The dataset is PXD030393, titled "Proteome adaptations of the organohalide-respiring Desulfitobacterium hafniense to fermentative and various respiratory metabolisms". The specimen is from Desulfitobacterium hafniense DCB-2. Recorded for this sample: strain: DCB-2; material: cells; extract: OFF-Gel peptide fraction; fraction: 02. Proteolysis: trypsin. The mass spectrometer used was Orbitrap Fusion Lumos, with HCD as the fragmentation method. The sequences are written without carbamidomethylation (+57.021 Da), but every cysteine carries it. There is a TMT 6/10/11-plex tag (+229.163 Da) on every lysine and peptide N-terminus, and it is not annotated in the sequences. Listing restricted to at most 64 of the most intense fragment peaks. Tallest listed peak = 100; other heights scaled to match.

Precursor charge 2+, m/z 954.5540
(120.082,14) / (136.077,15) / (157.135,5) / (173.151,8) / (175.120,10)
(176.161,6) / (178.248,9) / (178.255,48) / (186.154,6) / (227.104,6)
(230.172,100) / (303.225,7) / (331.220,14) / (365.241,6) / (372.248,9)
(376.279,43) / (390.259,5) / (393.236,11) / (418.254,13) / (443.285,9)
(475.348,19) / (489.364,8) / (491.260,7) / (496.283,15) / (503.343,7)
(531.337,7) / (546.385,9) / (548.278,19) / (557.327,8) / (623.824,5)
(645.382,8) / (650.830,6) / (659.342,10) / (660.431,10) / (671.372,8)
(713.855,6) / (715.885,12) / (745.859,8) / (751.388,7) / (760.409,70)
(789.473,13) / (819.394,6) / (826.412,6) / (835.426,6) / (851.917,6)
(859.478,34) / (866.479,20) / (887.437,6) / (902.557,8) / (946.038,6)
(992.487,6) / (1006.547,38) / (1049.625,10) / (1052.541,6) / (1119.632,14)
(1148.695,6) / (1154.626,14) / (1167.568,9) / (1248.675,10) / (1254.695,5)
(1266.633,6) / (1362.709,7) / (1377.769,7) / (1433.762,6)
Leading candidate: TSLNDVFIENAVK
Confidence: 99%
Next best: none in contention
Molecular formula: C80[13C]8H144N18[15N]2O26
Precursor mass error: +8.6 ppm
Share of listed intensity explained: 57%
Bonds covered: 12 of 12
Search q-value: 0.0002
From protein: Uncharacterized protein (Dhaf_3302, B8G2H0)
Residues: 102-114
Residues whose order the peaks leave open: none
Fragment annotation: 120.082 is immonium F | 230.172 is cleaved tag | 303.225 is a1 | 331.220 is b1 | 376.279 is y1 | 390.259 is a2 | 418.254 is b2 | 475.348 is y2 | 503.343 is a3 | 531.337 is b3 | 546.385 is y3 | 645.382 is b4 | 660.431 is y4 | 760.409 is b5 | 789.473 is y5 | 859.478 is b6 | 902.557 is y6 | 946.038 is precursor-NH3²⁺ | 1006.547 is b7 | 1049.625 is y7 | 1119.632 is b8 | 1148.695 is y8 | 1248.675 is b9 | 1362.709 is b10 | 1377.769 is y10 | 1433.762 is b11